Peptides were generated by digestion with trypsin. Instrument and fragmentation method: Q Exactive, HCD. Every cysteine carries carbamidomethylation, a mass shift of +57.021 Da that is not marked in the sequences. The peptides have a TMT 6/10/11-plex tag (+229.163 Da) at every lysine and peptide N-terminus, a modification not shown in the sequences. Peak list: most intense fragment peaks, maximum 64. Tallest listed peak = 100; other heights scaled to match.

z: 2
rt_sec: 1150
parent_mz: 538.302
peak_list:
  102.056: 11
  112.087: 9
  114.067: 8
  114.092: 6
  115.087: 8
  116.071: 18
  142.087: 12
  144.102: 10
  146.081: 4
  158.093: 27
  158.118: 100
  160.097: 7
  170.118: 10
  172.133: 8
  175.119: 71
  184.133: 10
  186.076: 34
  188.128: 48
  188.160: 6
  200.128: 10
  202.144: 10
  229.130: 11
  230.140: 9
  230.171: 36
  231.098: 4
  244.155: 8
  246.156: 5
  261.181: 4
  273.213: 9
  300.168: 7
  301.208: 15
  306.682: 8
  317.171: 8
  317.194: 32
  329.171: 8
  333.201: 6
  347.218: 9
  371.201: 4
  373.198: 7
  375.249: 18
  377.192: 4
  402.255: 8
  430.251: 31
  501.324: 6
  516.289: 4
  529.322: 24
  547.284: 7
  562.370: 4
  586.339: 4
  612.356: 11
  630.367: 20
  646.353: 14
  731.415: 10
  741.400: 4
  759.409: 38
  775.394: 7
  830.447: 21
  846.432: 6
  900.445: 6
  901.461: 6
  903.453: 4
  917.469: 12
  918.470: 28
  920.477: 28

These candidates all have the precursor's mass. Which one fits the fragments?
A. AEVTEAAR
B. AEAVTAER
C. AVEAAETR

(A)

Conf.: 0.99
Ions assigned:
| m/z | ion |
|---|---|
| 175.119 | y1 |
| 759.409 | b5 |
| 230.171 | whole tag |
| 317.194 | y3 |
| 430.251 | b2 |
| 158.093 | y1-17 |
| 529.322 | b3 |
| 830.447 | b6 |
| 630.367 | b4 |
| 301.208 | b1 |
| 646.353 | y6 |
| 229.130 | y2-17 |
| 612.356 | b4-18 |
| 102.056 | imm E |
| 731.415 | a5 |
| 273.213 | a1 |
| 112.087 | imm R-17 |
| 402.255 | a2 |
| 300.168 | y3-17 |
| 775.394 | y7 |
| 547.284 | y5 |
| 501.324 | a3 |
| 246.156 | y2 |
| 741.400 | b5-18 |